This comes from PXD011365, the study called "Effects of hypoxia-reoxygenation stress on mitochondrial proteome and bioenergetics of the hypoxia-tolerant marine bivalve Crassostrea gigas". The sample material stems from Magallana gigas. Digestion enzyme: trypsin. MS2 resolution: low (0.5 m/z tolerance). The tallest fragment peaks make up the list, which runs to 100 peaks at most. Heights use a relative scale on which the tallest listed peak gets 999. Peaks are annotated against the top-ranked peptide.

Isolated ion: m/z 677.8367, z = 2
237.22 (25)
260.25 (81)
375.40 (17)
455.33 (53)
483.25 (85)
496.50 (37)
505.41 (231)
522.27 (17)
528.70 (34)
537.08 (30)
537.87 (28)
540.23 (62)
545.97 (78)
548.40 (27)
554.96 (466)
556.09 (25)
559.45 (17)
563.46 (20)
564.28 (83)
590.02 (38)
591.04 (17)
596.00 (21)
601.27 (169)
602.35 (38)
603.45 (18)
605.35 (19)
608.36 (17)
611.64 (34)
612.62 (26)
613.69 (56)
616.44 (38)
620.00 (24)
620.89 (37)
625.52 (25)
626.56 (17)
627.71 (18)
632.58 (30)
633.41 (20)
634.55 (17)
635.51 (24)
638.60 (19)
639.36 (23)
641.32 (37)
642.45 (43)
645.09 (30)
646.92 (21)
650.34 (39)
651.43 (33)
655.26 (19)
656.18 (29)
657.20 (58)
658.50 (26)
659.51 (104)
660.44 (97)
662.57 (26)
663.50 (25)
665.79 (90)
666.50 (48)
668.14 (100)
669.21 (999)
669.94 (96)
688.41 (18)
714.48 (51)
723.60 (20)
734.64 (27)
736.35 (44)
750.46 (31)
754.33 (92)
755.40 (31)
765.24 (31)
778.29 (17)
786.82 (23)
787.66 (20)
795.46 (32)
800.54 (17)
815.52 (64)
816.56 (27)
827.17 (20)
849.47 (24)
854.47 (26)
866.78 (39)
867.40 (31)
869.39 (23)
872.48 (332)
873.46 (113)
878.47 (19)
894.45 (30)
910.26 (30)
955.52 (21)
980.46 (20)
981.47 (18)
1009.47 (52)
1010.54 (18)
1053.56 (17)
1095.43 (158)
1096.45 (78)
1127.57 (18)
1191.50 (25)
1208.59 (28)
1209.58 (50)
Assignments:
| m/z | ion |
|---|---|
| 260.25 | y2 +LK |
| 601.27 | y5 +PED |
| 714.48 | y6 +L |
| 815.52 | y7 +T |
| 872.48 | y8 +G |
| 1009.47 | y9 +H |
| 505.41 | y9++ |
| 554.96 | y10++ +V |
| 483.25 | b4 |
| 540.23 | b5 +G |
| 641.32 | b6 +T |
| 754.33 | b7 +L |
| 980.46 | b9 +PE |
| 1095.43 | b10 +D |
| 1208.59 | b11 +L |
| 854.47 | y8-H2O |
| 736.35 | b7-H2O |
| 669.21 | prec-H2O++ |
| 602.35 | y5 iso1 |
| 755.40 | b7 iso1 |
| 816.56 | y7 iso1 |
| 873.46 | y8 iso1 |
| 1010.54 | y9 iso1 |
| 1096.45 | b10 iso1 |
Top candidate: MDVHGTLPEDLK (confidence 0.99)
Elemental formula: C58H95N15O20S; Calculated mass: 1353.6599 Da; Mass error: -0.7 ppm; Intensity explained: 57%; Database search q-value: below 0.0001; Measured neutral mass: 1353.659 Da; Order taken from the database: M1-D2, P8-E9